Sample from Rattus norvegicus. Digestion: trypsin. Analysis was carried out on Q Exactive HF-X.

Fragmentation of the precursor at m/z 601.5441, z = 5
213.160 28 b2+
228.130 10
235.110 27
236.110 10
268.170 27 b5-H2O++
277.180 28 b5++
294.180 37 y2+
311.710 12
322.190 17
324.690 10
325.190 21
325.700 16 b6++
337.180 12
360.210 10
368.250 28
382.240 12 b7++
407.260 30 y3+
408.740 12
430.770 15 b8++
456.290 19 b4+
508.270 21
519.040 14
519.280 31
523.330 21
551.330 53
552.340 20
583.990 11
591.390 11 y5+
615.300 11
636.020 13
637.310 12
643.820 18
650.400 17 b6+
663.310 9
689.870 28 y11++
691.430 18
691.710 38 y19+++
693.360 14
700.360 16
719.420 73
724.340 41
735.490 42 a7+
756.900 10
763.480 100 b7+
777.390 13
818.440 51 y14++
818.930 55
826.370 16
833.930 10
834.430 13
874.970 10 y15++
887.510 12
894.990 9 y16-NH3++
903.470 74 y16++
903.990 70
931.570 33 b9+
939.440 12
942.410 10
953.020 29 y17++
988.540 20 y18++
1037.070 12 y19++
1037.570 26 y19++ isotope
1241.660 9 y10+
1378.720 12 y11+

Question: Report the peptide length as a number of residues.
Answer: Residue count: 28.

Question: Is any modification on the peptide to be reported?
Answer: No reportable modification.

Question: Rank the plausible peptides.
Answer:
1) LVSRPPLPAPAVGIGTVHQQQHEAILFK (very high, 99%)